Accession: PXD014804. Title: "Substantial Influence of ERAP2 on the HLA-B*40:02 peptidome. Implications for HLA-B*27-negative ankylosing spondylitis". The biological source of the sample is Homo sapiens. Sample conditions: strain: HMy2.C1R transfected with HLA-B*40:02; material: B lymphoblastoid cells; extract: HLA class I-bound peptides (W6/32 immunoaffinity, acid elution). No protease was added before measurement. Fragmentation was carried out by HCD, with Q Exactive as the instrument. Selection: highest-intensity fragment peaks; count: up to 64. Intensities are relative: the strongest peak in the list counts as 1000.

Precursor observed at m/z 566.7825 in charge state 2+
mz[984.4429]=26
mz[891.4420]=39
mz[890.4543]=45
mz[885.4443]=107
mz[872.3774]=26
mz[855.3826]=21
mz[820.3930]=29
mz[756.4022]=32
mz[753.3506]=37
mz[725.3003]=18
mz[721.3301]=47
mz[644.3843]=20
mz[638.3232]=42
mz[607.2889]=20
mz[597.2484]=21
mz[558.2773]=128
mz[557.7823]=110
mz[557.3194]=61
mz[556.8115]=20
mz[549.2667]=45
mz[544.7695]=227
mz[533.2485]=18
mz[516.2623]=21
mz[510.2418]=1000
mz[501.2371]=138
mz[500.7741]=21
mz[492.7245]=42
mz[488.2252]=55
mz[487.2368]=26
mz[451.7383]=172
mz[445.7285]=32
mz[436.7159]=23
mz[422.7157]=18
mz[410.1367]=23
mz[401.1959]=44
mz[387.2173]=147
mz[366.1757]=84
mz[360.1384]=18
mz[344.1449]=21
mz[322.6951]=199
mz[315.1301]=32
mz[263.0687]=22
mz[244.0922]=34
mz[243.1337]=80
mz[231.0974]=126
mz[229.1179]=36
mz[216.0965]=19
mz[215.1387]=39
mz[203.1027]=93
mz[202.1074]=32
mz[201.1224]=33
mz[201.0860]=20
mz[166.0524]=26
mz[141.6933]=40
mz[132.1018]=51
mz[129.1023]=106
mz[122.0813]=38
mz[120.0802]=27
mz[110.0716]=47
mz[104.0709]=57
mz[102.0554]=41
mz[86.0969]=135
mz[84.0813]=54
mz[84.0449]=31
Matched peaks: 132.1018: y1 +L, 644.3843: y5, 322.6951: y5^2+, 387.2173: y6^2+ +E, 451.7383: y7^2+ +E, 516.2623: y8^2+ +E, 231.0974: b2 +TE, 360.1384: b3 +E, 401.1959: b6^2+ +ERR, 436.7159: b7^2+ +A, 501.2371: b8^2+ +E, 243.1337: y2-18, 756.4022: y6-17, 885.4443: y7-17, 984.4429: b8-17, 492.7245: b8-17^2+, 203.1027: a2, 557.7823: p-18^2+, 84.0449: imm E-18, 86.0969: imm L/I, 102.0554: imm E
Suggested sequence: TEEERRAEL 99%
Chemical formula: C45H77N15O19
Calculated monoisotopic mass: 1131.5520 Da
Error: -1.4 ppm
Share of listed intensity explained: 37%
Bonds covered: 7 of 8
Source protein: Microfibrillar-associated protein 1 (MFAP1, P55081)
Location: 311-319
Measured neutral mass: 1131.550 Da
Stretches of unproven order: none